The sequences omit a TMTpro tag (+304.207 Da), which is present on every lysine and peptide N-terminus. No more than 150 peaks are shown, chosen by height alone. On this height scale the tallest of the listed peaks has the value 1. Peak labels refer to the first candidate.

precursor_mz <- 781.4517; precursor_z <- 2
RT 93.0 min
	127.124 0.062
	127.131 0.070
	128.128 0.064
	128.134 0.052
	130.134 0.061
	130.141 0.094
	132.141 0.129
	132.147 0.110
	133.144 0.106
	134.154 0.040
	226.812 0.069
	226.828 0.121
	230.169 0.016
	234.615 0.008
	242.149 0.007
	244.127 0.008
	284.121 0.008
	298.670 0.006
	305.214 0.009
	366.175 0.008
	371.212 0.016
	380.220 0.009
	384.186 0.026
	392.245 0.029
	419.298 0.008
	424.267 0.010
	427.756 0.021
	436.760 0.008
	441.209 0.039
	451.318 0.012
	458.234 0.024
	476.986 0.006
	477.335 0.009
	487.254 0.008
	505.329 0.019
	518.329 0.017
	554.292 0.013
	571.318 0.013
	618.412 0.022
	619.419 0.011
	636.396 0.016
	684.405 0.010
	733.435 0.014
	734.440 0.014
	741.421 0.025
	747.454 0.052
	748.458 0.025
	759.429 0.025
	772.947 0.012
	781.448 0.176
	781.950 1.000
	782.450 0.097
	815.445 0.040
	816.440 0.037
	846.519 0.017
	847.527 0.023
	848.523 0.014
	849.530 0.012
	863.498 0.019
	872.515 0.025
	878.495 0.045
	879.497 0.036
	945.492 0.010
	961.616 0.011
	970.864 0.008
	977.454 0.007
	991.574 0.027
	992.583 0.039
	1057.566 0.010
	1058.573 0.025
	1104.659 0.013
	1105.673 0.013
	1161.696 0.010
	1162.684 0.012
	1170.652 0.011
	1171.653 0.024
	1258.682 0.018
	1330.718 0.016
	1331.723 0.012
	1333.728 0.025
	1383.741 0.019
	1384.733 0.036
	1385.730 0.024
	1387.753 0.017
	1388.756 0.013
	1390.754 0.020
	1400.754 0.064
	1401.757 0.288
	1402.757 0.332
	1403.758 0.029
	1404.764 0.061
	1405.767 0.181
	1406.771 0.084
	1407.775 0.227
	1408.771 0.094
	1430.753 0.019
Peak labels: 127.12 [tag reporter] | 127.13 [tag reporter] | 128.13 [tag reporter] | 128.13 [tag reporter] | 130.13 [tag reporter] | 130.14 [tag reporter] | 132.14 [tag reporter] | 132.15 [tag reporter] | 133.14 [tag reporter] | 134.15 [tag reporter] | 305.21 [cleaved tag] | 384.19 [y3-NH3] | 392.25 [b1] | 441.21 [y4-NH3] | 458.23 [y4] | 477.34 [a2] | 505.33 [b2] | 554.29 [y5-NH3] | 571.32 [y5] | 618.41 [b3] | 619.42 [b3 13C] | 684.41 [y6] | 747.45 [b4] | 748.46 [b4 13C] | 781.45 [prec^2] | 815.45 [y7] | 878.50 [b5] | 879.50 [b5 13C] | 991.57 [b6] | 1057.57 [y9] | 1104.66 [b7] | 1170.65 [y10]
First choice: SLLEMILGPER (confidence 99%)
Molecular formula: C63[13C]7H121N15[15N]2O20S
Theoretical neutral mass: 1560.8870 Da
Intensity explained: 29%
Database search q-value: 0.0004
From protein: Ribonuclease R (vacB, Q6MQN7)
Residues: 769-779
Species: Bdellovibrio bacteriovorus
Observed mass: 1560.889 Da

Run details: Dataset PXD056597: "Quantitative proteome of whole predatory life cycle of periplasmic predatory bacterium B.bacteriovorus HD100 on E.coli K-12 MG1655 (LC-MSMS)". Organism of origin: Bdellovibrio bacteriovorus HD100. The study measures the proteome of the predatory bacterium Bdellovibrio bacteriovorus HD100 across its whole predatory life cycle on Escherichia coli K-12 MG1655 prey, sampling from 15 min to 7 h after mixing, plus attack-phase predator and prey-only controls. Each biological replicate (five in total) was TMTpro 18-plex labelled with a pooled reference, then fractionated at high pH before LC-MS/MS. Sample conditions: strain: HD100 and K-12 MG1655; material: cell pellet; genotype: wild type; medium: Ca/HEPES buffer. The protein sample was treated with trypsin for digestion. Instrument: Orbitrap Fusion Lumos.